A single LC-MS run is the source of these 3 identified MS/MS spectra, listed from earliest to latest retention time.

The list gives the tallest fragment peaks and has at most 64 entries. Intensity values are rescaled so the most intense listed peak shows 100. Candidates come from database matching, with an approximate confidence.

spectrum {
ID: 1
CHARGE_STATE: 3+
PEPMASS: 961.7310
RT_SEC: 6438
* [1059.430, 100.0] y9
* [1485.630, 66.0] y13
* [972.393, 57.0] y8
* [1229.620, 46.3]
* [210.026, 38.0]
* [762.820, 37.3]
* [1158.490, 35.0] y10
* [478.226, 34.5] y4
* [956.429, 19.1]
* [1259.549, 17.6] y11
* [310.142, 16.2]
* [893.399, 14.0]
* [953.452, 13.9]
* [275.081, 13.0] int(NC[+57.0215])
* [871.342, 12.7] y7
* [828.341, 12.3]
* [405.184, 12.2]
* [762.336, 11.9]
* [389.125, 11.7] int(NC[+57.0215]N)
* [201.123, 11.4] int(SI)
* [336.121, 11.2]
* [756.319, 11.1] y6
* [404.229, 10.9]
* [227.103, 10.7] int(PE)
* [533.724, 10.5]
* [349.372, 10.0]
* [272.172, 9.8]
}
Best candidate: EAGYESIM[+15.9949]INC[+57.0215]NPETVSTDYDTSDR (highly likely)

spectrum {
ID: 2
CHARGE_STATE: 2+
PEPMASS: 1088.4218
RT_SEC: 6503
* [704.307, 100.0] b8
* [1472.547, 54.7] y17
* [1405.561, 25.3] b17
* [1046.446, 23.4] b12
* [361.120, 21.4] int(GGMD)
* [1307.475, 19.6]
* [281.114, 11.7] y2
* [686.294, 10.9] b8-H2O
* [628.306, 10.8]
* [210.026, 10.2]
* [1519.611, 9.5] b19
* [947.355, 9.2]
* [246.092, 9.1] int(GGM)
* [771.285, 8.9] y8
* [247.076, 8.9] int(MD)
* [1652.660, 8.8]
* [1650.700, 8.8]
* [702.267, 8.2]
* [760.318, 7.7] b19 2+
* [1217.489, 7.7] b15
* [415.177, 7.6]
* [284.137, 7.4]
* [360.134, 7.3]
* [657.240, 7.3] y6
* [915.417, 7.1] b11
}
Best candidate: KDSAGGGMPGGMGGGGMGGMGGMDF (highly likely)

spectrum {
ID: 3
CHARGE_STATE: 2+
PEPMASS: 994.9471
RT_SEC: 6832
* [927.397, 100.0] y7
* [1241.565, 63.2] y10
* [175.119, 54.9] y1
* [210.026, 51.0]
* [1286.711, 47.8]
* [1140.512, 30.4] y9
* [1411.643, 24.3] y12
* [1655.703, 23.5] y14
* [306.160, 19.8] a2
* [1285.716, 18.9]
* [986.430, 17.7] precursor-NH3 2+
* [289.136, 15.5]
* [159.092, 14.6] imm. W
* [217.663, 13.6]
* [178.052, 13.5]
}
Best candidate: WFEDGLTNVSYNC[+57.0215]IDR (highly likely)

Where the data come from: The enzyme used for digestion was trypsin. The measurements were made on Q Exactive.